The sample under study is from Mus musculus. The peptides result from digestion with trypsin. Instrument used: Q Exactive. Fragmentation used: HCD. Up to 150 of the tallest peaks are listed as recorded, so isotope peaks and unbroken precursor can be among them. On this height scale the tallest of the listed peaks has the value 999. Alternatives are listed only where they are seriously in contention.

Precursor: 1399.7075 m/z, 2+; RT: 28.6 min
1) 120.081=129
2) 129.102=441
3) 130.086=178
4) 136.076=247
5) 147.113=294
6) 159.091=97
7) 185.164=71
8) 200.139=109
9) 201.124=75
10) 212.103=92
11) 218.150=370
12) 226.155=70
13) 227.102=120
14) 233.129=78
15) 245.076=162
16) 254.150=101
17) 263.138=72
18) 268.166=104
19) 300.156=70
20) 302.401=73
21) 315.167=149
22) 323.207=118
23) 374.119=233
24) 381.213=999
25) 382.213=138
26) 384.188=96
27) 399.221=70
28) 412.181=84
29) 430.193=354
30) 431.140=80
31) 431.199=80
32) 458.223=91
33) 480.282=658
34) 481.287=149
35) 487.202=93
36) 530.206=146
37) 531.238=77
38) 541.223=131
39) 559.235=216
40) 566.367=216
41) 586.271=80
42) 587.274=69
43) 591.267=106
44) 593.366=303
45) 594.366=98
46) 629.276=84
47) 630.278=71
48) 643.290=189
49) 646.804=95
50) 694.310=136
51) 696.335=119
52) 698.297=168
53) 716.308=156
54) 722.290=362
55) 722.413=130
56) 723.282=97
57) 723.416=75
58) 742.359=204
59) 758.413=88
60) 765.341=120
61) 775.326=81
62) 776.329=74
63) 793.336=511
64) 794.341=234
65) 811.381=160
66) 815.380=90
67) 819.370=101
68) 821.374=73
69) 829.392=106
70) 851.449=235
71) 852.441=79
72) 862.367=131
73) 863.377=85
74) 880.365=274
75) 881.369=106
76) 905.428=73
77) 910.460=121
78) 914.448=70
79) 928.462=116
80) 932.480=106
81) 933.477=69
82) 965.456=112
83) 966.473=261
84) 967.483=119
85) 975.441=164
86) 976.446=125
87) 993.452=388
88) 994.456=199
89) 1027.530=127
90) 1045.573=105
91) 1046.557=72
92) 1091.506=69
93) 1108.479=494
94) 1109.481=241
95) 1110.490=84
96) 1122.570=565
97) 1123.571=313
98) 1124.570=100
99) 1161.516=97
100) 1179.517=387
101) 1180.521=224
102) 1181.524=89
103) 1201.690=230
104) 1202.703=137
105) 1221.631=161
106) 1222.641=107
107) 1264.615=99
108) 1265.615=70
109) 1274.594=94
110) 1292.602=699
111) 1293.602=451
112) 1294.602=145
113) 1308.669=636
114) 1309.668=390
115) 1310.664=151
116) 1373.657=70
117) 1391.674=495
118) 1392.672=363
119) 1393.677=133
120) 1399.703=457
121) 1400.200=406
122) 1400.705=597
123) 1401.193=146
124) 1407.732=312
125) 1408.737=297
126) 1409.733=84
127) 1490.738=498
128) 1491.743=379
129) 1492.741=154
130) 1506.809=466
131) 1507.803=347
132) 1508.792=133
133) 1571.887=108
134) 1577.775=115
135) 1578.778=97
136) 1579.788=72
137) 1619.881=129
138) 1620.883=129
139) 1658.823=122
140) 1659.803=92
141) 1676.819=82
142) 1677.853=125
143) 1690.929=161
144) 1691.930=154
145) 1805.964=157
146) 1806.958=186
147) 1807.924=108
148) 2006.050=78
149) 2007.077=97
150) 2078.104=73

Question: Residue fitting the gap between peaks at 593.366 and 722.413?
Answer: The spacing of 129.047 matches glutamate (E), whose residue mass is 129.043.

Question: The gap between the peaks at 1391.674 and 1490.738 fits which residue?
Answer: A residue mass of 99.068, that of valine (V), matches the observed gap of 99.064.

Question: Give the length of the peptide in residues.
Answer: 26 residues long.

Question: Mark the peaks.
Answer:
y1-H2O: 129.102
y1-NH3: 130.086
imm. Y: 136.076
y1: 147.113
y2-H2O: 200.139
y2-NH3: 201.124
y2: 218.150
internal ED: 245.076
internal VY: 263.138
internal IDA: 300.156
b3: 315.167
internal EDE: 374.119
y3: 381.213
y3 isotope: 382.213
internal DAIV: 399.221
b4-H2O: 412.181
b4: 430.193
internal GEDE: 431.140
b4 isotope: 431.199
y4: 480.282
y4 isotope: 481.287
internal DEEI: 487.202
a5: 531.238
b5-H2O: 541.223
b5: 559.235
y5: 593.366
y5 isotope: 594.366
b13^2+: 696.335
b6: 722.290
y6: 722.413
y6 isotope: 723.416
a7: 765.341
b7-H2O: 775.326
b7-H2O isotope: 776.329
b7: 793.336
b7 isotope: 794.341
y7: 851.449
b8-H2O: 862.367
b8-H2O isotope: 863.377
b8: 880.365
b8 isotope: 881.369
a9: 965.456
y8: 966.473
y8 isotope: 967.483
b9-H2O: 975.441
b9-H2O isotope: 976.446
b9: 993.452
b9 isotope: 994.456
b10: 1108.479
b10 isotope: 1109.481
b10 2nd isotope: 1110.490
y10: 1122.570
y10 isotope: 1123.571
y10 2nd isotope: 1124.570
b11-H2O: 1161.516
b11: 1179.517
b11 isotope: 1180.521
b11 2nd isotope: 1181.524
y11: 1221.631
y11 isotope: 1222.641
b12-H2O: 1274.594
b12: 1292.602
b12 isotope: 1293.602
b12 2nd isotope: 1294.602
y12: 1308.669
y12 isotope: 1309.668
y12 2nd isotope: 1310.664
b13-H2O: 1373.657
b13: 1391.674
b13 isotope: 1392.672
b13 2nd isotope: 1393.677
parent^2+: 1399.703
parent^2+ isotope: 1400.200
parent^2+ 2nd isotope: 1400.705
y13: 1407.732
y13 isotope: 1408.737
y13 2nd isotope: 1409.733
b14: 1490.738
b14 isotope: 1491.743
b14 2nd isotope: 1492.741
y14: 1506.809
y14 isotope: 1507.803
b15: 1577.775
b15 isotope: 1578.778
b15 2nd isotope: 1579.788
y15: 1619.881
y15 isotope: 1620.883
b16-H2O: 1658.823
b16-NH3: 1659.803
b16: 1676.819
y16: 1690.929
y16 isotope: 1691.930
y17: 1805.964
y17 isotope: 1806.958
y19: 2006.050

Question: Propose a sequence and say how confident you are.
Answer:
#1 KGEDEYASIDAIVVSVGVDEEIVYAK [0.99]

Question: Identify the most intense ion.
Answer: That peak, m/z 381.213, is y3: the last 3 residues (YAK), charge 1+.

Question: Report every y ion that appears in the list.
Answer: y1, y2, y3, y4, y5, y6, y7, y8, y10, y11, y12, y13, y14, y15, y16, y17 and y19.

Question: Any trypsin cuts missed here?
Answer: The peptide has 1, after K1.